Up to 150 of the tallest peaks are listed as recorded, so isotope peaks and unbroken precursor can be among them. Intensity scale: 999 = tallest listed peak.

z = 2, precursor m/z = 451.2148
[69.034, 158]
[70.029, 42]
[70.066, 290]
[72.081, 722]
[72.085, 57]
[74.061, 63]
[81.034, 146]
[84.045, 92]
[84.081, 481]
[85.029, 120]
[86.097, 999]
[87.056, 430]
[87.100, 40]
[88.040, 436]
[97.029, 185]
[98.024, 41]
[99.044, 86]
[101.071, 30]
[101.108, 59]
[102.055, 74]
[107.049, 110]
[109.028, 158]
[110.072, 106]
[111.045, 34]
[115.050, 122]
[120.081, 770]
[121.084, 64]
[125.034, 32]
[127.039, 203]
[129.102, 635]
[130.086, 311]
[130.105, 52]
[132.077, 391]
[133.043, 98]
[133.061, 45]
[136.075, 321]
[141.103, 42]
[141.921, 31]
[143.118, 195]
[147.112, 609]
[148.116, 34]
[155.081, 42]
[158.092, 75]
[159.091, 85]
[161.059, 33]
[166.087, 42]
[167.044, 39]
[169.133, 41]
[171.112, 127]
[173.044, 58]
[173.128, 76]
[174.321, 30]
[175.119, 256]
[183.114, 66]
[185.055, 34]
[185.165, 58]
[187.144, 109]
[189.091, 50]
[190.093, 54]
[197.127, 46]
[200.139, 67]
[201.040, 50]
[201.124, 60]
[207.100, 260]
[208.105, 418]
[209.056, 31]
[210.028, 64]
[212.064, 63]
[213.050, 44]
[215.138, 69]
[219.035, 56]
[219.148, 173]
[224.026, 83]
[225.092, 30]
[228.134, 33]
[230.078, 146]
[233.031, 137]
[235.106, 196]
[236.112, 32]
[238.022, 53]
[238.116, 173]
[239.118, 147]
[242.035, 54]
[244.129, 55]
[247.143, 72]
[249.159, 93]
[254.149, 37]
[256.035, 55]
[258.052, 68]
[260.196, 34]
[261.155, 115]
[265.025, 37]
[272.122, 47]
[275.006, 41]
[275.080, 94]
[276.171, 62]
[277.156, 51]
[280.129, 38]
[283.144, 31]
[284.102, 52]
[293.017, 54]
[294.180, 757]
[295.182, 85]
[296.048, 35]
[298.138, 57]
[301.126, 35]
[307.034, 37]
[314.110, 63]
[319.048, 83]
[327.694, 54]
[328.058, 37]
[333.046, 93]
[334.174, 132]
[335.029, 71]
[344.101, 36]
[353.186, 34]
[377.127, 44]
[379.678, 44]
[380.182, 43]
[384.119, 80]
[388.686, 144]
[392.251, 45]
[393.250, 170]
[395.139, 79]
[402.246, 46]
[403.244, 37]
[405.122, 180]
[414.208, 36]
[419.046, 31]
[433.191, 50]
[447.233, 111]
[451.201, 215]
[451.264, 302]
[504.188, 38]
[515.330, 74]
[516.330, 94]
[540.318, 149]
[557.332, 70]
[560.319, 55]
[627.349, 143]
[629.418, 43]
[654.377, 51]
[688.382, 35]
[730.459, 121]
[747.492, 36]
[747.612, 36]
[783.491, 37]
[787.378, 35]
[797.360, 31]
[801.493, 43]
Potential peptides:
  NC(cam)SFVFK (99%)
Modified residues: carbamidomethylation on C2; Chemical formula: C41H60N10O11S; Calculated mass: 900.4164 Da; Mass error: -1.5 ppm; Matched intensity: 34%; Protein match: Zinc finger protein, putative (PF3D7_1008100, Q8IJW2); Residues: 2373-2379; Protein's organism: Plasmodium falciparum; Precursor neutral mass: 900.415 Da; Order not fixed by the main ion series: none
Matched peaks: 72.081: imm V | 84.081: imm K-NH3 | 87.056: a1 | 101.108: imm K | 120.081: imm F | 121.084: imm F isotope | 129.102: y1-H2O | 130.086: y1-NH3 | 130.105: y1-H2O isotope | 133.043: imm C(cam) | 147.112: y1 | 148.116: y1 isotope | 258.052: b2-NH3 | 275.080: b2 | 276.171: y2-H2O | 277.156: y2-NH3 | 294.180: y2 | 295.182: y2 isotope | 334.174: int SFV | 344.101: b3-H2O | 377.127: int C(cam)SF-H2O | 393.250: y3 | 395.139: int C(cam)SF | 540.318: y4 | 627.349: y5 | 787.378: y6

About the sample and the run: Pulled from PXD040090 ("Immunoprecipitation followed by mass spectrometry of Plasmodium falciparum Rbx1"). Sample source (organism): Plasmodium falciparum 3D7. Experimental condition: treatment: Myc-Trap immunoprecipitation; extract: anti-Myc immunoprecipitate eluate. Proteolytic enzyme: trypsin. The fragmentation method was HCD, and the measurements were made on Q Exactive HF.